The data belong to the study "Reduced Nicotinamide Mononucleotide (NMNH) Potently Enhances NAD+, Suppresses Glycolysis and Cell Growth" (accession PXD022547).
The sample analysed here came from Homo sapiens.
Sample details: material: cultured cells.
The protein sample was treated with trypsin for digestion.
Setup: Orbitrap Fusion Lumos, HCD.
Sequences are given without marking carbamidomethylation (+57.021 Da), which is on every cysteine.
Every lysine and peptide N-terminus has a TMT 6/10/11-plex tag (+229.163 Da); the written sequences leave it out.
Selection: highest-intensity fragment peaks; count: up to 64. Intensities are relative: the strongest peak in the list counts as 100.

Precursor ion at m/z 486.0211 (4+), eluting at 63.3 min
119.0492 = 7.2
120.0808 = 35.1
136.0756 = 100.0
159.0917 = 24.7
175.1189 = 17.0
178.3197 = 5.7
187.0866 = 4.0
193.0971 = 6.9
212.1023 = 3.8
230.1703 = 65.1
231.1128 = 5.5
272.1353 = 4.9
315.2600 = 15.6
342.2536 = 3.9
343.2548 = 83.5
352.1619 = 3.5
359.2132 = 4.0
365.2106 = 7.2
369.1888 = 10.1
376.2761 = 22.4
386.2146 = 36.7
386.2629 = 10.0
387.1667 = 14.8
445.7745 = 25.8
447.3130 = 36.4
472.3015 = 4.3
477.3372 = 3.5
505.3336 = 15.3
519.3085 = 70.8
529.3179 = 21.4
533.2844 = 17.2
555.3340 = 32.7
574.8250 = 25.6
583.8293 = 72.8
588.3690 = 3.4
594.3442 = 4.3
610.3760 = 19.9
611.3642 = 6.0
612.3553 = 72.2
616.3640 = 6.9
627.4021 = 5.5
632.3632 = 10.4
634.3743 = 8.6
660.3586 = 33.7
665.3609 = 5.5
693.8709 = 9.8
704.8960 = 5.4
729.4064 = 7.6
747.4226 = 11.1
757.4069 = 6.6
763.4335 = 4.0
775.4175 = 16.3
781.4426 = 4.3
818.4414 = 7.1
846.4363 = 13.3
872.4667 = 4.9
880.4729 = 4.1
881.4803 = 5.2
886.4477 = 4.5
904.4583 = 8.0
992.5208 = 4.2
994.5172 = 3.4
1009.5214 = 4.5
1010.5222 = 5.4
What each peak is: 120.08: imm. F | 136.08: imm. Y | 175.12: y1 | 212.10: int. PN | 230.17: whole tag | 272.14: y2-NH3 | 315.26: a1 | 343.25: b1 | 369.19: y3-NH3 | 386.21: y3 | 445.77: y5²⁺ | 477.34: int. FK-CO | 505.33: int. FK | 519.31: y6²⁺ | 533.28: y4 | 555.33: b3 | 574.83: y7-H2O²⁺ | 583.83: y7²⁺ | 594.34: b4-H2O | 612.36: b4 | 616.36: int. EFK-H2O | 634.37: int. EFK | 665.36: y8²⁺ | 693.87: y9²⁺ | 704.90: b8²⁺ | 747.42: a5 | 757.41: b5-H2O | 775.42: b5 | 781.44: int. EFKF | 818.44: b10-NH3²⁺ | 886.45: b6-H2O | 904.46: b6
ID: LPDGYEFKFPNR - 0.99
Chemical formula: C86[13C]8H139N19[15N]2O23
Precursor mass error: -0.5 ppm
Share of listed intensity explained: 72%
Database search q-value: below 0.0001
Observed mass: 1940.055 Da